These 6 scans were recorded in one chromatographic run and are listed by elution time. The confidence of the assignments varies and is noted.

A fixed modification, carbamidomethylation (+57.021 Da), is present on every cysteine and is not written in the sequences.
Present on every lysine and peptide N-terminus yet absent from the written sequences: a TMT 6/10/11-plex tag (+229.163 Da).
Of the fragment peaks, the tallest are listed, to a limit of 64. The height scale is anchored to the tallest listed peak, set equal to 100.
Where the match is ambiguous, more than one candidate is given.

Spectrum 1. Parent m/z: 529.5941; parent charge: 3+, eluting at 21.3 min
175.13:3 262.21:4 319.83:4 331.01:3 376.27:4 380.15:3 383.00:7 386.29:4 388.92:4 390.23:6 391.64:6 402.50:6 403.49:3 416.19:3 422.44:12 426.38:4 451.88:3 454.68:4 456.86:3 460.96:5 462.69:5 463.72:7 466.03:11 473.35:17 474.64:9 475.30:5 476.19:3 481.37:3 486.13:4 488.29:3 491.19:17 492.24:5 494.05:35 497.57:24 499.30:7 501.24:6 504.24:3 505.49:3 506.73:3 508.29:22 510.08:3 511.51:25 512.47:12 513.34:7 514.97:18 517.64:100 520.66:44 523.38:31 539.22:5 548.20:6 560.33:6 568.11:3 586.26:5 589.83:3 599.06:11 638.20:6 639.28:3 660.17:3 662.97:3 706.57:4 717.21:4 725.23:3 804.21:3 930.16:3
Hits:
1) ATEEGSGSFTQSR at M+1 [very high]
Bond coverage: 9 of 12
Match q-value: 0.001
Neutral mass: 1585.760 Da (M+1 peak)
Residues the ladder does not order: A1-E4
Assignments: 175.13 y1 | 262.21 y2 | 390.23 y3 | 391.64 y7++ | 422.44 b7-H2O++ | 463.72 y9++ | 474.64 b8++ | 491.19 y4 | 492.24 y4 13C | 523.38 p-H2O+++ | 599.06 b10++ | 638.20 y5 | 639.28 y5 13C | 660.17 b4 | 717.21 b5 | 725.23 y6 | 804.21 b6

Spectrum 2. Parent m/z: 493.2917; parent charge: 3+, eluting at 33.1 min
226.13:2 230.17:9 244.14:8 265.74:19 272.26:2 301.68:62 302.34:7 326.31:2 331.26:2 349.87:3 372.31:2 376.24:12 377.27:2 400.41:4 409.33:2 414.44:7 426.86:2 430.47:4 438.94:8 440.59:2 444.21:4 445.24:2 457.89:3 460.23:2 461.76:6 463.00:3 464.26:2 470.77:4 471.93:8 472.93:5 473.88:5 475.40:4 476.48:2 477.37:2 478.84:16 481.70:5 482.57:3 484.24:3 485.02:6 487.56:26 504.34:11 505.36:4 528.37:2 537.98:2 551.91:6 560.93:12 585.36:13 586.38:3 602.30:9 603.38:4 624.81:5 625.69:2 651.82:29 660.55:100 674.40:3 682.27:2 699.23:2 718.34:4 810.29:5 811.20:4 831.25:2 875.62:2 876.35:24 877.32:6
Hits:
1) TRDPQFQK [high]
Bond coverage: 6 of 7
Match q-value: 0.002
Neutral mass: 1476.853 Da
Residues the ladder does not order: T1-R2
Assignments: 244.14 b2++ | 301.68 b3++ | 376.24 y1 | 377.27 y1 13C | 414.44 b5++ | 438.94 y5++ | 478.84 b6-H2O++ | 504.34 y2 | 505.36 y2 13C | 551.91 b7++ | 585.36 b3-NH3 | 586.38 b3-NH3 13C | 602.30 b3 | 603.38 b3 13C | 699.23 b4 | 876.35 y5 | 877.32 y5 13C

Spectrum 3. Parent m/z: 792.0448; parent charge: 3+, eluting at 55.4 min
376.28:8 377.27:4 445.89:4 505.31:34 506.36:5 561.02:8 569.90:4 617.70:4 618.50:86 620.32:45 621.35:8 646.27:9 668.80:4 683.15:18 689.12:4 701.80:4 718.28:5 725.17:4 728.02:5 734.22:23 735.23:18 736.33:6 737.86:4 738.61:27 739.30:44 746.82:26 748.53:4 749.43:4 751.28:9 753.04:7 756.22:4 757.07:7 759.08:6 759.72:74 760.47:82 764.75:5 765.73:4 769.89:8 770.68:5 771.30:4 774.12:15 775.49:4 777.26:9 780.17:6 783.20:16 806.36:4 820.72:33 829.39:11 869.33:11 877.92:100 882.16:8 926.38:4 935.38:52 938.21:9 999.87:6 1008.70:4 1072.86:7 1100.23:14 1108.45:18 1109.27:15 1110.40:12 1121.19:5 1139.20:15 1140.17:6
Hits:
1) FQNDRTEDEQFN(deam)DEK [high]
Bond coverage: 5 of 14
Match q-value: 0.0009
Neutral mass: 2373.113 Da
Residues the ladder does not order: F1-D4, R5-D8, E9-Q10, F11-N12, D13-E14
Assignments: 376.28 y1 | 505.31 y2 or b2 | 618.50 b8++ | 620.32 y3 | 621.35 y3 13C | 683.15 b9++ or y9-H2O++ | 718.28 y4-NH3 | 734.22 b4 | 746.82 b10++ | 820.72 y11++ or b11++ | 877.92 b12++ | 935.38 y13++ or b13++

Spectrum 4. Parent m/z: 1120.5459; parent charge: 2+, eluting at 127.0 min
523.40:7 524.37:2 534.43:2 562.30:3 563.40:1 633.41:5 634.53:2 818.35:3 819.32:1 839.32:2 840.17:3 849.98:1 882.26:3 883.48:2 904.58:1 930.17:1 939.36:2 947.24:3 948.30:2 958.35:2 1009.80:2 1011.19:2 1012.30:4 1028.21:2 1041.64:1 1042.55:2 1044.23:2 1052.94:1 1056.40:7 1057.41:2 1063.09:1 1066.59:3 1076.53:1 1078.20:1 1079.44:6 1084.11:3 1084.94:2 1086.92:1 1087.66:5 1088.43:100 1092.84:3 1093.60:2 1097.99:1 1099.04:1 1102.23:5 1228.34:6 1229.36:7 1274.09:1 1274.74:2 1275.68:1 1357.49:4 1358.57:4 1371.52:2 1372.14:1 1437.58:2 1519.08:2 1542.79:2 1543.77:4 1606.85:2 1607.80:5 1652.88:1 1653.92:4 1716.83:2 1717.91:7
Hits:
1) AGGFAPYYGDEPM(ox)DFK at M+1 [low]
2) AGGFAPYYGDEP(ox)MDFK at M+1 [very low]
Neutral mass: 2239.077 Da (M+1 peak)
Assignments, assuming the first: 523.40 y2 | 524.37 y2 13C | 562.30 b4 | 563.40 b4 13C | 633.41 b5 | 634.53 b5 13C | 839.32 y12++ | 882.26 y5 | 1011.19 y6 | 1056.40 b8 | 1057.41 b8 13C | 1228.34 b10 | 1357.49 b11 | 1716.83 b14

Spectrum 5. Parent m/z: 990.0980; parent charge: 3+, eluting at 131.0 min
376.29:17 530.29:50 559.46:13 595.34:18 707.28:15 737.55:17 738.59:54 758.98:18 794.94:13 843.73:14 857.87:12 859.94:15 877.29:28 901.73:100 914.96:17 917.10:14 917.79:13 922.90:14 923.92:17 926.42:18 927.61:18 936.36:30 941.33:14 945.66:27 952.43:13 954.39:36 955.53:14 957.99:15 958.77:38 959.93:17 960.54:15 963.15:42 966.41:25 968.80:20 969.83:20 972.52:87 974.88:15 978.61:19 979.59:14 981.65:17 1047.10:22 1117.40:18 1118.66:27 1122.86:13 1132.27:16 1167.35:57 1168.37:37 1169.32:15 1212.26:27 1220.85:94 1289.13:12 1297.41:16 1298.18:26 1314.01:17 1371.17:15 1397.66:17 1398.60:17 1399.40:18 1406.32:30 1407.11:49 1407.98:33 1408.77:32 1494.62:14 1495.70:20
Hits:
1) NADMSEDMQQDAVDCATQAMEK plus a sodium ion in place of a proton (+21.982 Da), site not determined [low]
Neutral mass: 2967.272 Da
Assignments: 376.29 y1 | 530.29 b3 | 707.28 y4 | 738.59 b11-H2O++ | 877.29 b6 | 901.73 b14++ | 923.92 y14++ | 936.36 y6 | 972.52 b15-H2O++ | 981.65 b15++ | 1167.35 y8 | 1168.37 y8 13C | 1297.41 b21++ | 1494.62 b11

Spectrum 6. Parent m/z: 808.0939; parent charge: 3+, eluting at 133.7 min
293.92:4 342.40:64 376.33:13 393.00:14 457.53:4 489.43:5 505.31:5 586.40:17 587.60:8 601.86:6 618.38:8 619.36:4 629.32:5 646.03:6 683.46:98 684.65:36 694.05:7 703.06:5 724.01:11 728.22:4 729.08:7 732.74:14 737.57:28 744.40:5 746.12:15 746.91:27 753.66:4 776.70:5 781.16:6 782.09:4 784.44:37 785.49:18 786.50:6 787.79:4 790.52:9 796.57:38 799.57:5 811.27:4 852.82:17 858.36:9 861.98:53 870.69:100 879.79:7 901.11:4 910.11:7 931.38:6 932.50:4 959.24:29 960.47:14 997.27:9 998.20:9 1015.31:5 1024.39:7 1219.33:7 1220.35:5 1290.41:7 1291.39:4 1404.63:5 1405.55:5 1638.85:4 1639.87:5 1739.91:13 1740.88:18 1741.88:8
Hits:
1) GNIDN(deam)NTPYANSFTPPIK [moderate]
2) GNIDNN(deam)TPYANSFTPPIK [very low]
3) GN(deam)IDNNTPYANSFTPPIK [very low]
Neutral mass: 2421.260 Da
Assignments, assuming the first: 293.92 y3++ | 342.40 y4++ | 376.33 y1 | 393.00 y5++ | 489.43 y2 | 586.40 y3 | 587.60 y3 13C | 629.32 b4 | 646.03 b10++ | 683.46 y4 | 684.65 y4 13C | 694.05 b11-H2O++ | 703.06 b11++ | 732.74 y11++ | 737.57 b12-H2O++ | 744.40 b5 | 746.12 b12++ | 784.44 y5 | 785.49 y5 13C | 858.36 b6 | 870.69 b14++ | 910.11 b15-H2O++ | 1404.63 b11 | 1405.55 b11 13C | 1638.85 b13 | 1739.91 b14

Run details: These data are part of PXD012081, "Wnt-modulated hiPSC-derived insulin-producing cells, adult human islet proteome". The biological source of the sample is Homo sapiens. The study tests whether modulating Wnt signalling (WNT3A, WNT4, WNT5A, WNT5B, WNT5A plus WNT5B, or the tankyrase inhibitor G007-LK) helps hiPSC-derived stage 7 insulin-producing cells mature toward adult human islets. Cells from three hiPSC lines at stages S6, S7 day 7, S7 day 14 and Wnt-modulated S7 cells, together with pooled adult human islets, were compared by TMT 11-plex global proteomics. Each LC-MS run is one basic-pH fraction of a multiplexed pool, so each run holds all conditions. Sample conditions: run type: fraction series; material: hiPSC-derived pancreatic endocrine cells and adult pancreatic islets (mixed in TMT pool); extract: basic pH reversed-phase peptide fraction. Peptides were generated by digestion with trypsin. Instrument and fragmentation method: Orbitrap Fusion, CID. Fragments were measured at unit resolution, so match them within 0.5 m/z.